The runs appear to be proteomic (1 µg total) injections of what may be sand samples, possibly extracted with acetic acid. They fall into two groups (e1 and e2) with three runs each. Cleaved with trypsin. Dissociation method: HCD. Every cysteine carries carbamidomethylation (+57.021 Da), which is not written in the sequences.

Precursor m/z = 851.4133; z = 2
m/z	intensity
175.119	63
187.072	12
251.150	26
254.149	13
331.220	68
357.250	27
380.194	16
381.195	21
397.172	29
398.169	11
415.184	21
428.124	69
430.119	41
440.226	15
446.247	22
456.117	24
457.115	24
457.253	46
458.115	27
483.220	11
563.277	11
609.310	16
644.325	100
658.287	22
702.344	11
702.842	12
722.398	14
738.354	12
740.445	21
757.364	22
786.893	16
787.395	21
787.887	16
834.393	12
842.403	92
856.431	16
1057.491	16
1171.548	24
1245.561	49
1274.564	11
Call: EGIDVNSNVVNDDRR (90%)
Modifications: none; Molecular formula: C67H112N24O28; Order not shown by the fragments: I3-D4, V5-D12
Peak identities:
644.325,y11++
842.403,prec-H2O++
331.220,y2
175.119,y1
397.172,b4-H2O
1171.548,y10-NH3
446.247,y3
658.287,y5-NH3
757.364,y6-NH3
787.395,y14++ isotope
415.184,b4
856.431,y7-NH3
786.893,y14++
187.072,b2